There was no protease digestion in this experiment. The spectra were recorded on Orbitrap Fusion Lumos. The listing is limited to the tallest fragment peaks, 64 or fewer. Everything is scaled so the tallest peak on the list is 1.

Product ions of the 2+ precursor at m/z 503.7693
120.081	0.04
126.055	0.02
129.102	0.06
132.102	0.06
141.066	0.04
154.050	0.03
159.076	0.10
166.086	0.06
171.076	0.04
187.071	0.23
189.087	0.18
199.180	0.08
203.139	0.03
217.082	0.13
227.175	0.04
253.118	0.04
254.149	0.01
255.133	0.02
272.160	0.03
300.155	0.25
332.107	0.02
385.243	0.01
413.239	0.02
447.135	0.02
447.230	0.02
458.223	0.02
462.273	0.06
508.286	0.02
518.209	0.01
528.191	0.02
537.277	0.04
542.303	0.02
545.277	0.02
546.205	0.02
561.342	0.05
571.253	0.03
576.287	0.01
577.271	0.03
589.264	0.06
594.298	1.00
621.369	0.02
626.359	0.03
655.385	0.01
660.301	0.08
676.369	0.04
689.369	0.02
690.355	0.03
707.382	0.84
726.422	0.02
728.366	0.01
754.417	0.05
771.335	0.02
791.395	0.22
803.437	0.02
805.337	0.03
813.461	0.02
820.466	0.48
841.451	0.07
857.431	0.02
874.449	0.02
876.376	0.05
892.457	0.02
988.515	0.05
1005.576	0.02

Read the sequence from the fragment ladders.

Charge 2+ and m/z 503.7693 put the neutral mass of the precursor at 1005.524 Da.

Series: y; read from: C-terminus; start: water plus a proton (19.018):
y1 166.086: +147.068 = F
y2 253.118: +87.032 = S
y4 537.277: +284.159 = possibly Q + R (order not shown)
y5 594.298: +57.021 = G
y6 707.382: +113.084 = L/I
y7 820.466: +113.084 = L/I
What remains between the final y ion and the whole peptide (MH+)? 186.07 = possibly W, or A + D, or E + G (order not shown)

b series, N-terminal end first, starting from the mass of a proton (1.007):
b 187.071: +186.064 = possibly W, or A + D, or E + G (order not shown)
b 300.155: +113.084 = L/I
b 413.239: +113.084 = L/I
b 626.359: +213.120 = possibly G + R, or N + V (order not shown)
b 754.417: +128.058 = Q
b 841.451: +87.034 = S
Last b ion to MH+ minus water: 147.07 = F

From b 626.359, y 537.277 and the neutral mass: 156.10 = R

Partial sequence: <186.064>LLGRQSF. Leu and Ile weigh the same, so both are written L.

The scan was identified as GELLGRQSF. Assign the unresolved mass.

The gap of 186.064 is GE, calculated 186.064.
Whole peptide: calculated 1005.524 Da, measured 1005.524.

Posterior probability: 0.99
Ion assignments:
| m/z | ion |
|---|---|
| 594.30 | y5 |
| 707.38 | y6 |
| 820.47 | y7 |
| 300.16 | b3 |
| 187.07 | b2 |
| 159.08 | a2 |
| 199.18 | int(LL-CO) |
| 841.45 | b8 |
| 166.09 | y1 |
| 754.42 | b7 |
| 253.12 | y2 |
| 120.08 | immonium F |
| 227.18 | int(LL) |
| 537.28 | y4 |
| 272.16 | a3 |
| 626.36 | b6 |
| 690.36 | y6-NH3 |
| 577.27 | y5-NH3 |
| 803.44 | y7-NH3 |
| 813.46 | a8 |
| 689.37 | y6-H2O |
| 413.24 | b4 |
| 726.42 | a7 |
| 385.24 | a4 |
| 576.29 | y5-H2O |